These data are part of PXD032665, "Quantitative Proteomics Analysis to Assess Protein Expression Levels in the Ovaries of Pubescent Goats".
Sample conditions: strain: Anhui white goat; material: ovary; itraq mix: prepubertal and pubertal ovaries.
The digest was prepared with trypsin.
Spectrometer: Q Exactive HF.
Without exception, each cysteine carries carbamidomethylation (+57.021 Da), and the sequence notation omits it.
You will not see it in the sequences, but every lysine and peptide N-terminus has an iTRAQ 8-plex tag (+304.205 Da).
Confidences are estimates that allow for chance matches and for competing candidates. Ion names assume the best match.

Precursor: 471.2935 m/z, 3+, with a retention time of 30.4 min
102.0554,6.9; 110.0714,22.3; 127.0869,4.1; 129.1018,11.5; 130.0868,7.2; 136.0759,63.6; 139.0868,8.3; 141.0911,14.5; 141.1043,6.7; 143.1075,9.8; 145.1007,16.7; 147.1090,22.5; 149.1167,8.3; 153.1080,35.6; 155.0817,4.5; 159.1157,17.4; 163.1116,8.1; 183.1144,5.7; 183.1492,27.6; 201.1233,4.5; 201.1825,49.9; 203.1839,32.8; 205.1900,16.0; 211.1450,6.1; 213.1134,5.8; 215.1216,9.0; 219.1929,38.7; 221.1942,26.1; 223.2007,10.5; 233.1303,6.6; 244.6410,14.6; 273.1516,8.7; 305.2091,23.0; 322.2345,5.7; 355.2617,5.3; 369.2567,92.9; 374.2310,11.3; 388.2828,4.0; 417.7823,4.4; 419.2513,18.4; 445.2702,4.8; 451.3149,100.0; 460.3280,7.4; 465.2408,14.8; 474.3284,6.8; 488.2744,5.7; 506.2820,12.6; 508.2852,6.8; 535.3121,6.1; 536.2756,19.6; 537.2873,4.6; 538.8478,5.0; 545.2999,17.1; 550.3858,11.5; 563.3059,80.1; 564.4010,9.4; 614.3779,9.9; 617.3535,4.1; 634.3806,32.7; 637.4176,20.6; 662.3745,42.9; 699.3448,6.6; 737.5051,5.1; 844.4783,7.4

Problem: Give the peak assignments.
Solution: tag ion (305.2091), b1 (419.2513), y1 (451.3149), b2-H2O (488.2744), b2 (506.2820), a3 (535.3121), b3-H2O (545.2999), y2 (550.3858), b3 (563.3059), a4 (634.3806), y3 (637.4176), b4 (662.3745), b6-H2O (844.4783)

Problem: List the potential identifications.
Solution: NSGVISVK
Est. probability: 99%

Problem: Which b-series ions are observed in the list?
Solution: b1, b2, b3 and b4.

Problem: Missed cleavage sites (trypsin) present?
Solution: None present.